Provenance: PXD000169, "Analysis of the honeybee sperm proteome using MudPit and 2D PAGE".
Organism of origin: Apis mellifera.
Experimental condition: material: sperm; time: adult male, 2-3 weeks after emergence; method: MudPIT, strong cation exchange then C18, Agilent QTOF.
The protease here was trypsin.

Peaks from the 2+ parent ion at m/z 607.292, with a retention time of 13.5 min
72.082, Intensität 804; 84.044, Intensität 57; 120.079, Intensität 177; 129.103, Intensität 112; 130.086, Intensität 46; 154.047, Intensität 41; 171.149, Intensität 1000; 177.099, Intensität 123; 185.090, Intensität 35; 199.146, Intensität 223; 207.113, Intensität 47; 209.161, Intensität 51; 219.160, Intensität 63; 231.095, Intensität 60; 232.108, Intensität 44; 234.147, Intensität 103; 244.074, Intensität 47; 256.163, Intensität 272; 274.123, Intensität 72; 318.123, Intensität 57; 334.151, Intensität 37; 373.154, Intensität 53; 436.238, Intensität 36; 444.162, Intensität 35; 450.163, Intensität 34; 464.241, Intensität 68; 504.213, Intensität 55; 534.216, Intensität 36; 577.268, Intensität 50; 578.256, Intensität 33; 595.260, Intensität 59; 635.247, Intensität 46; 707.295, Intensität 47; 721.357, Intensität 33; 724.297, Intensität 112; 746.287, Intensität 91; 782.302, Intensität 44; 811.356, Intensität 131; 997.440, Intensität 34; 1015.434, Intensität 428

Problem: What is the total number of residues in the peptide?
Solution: A total of 11 residues.

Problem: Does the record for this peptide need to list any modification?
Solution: No reportable modification.

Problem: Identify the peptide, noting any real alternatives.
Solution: VVGFSEMTESK, near certain

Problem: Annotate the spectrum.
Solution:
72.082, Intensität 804 Imm-V; 84.044, Intensität 57 Imm-E-H2O; 120.079, Intensität 177 Imm-F; 129.103, Intensität 112 y1-H2O; 130.086, Intensität 46 y1-NH3; 154.047, Intensität 41 ?; 171.149, Intensität 1000 a2; 177.099, Intensität 123 ?; 185.090, Intensität 35 ?; 199.146, Intensität 223 b2; 207.113, Intensität 47 ?; 209.161, Intensität 51 ?; 219.160, Intensität 63 ?; 231.095, Intensität 60 internal TE; 232.108, Intensität 44 ?; 234.147, Intensität 103 y2; 244.074, Intensität 47 ?; 256.163, Intensität 272 b3; 274.123, Intensität 72 ?; 318.123, Intensität 57 ?; 334.151, Intensität 37 ?; 373.154, Intensität 53 ?; 436.238, Intensität 36 ?; 444.162, Intensität 35 ?; 450.163, Intensität 34 ?; 464.241, Intensität 68 y4; 504.213, Intensität 55 ?; 534.216, Intensität 36 ?; 577.268, Intensität 50 y5-H2O; 578.256, Intensität 33 y5-NH3; 595.260, Intensität 59 y5; 635.247, Intensität 46 ?; 707.295, Intensität 47 y6-NH3; 721.357, Intensität 33 ?; 724.297, Intensität 112 y6; 746.287, Intensität 91 ?; 782.302, Intensität 44 ?; 811.356, Intensität 131 y7; 997.440, Intensität 34 y9-H2O; 1015.434, Intensität 428 y9